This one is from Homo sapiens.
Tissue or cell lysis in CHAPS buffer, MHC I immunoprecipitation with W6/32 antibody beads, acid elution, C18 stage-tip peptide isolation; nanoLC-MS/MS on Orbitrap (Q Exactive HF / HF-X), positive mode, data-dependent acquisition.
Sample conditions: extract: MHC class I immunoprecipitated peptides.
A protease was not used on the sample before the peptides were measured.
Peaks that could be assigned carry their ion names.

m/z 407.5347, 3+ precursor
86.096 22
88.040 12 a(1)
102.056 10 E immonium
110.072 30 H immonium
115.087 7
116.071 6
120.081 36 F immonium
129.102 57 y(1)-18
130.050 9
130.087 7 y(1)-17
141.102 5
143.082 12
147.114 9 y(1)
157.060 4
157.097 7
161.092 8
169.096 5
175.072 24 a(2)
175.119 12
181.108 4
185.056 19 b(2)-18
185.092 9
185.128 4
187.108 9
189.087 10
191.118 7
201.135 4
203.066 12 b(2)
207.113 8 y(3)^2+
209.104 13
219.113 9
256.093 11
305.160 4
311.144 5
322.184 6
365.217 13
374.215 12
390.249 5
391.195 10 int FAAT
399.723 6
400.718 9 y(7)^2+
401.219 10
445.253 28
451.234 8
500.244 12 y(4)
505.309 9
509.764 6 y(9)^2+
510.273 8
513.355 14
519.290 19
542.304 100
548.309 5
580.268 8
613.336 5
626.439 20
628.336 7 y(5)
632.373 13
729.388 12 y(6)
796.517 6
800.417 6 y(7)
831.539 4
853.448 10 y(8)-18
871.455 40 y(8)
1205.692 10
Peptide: DSFAATKSHEK
Confidence in the match: 0.99
Modifications: none
Theoretical neutral mass: 1219.5833 Da
Explained intensity: 40%
Bonds covered: 8 of 10
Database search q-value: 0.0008
Precursor neutral mass: 1219.582 Da
Residues the ladder does not order: D1-S2, H9-E10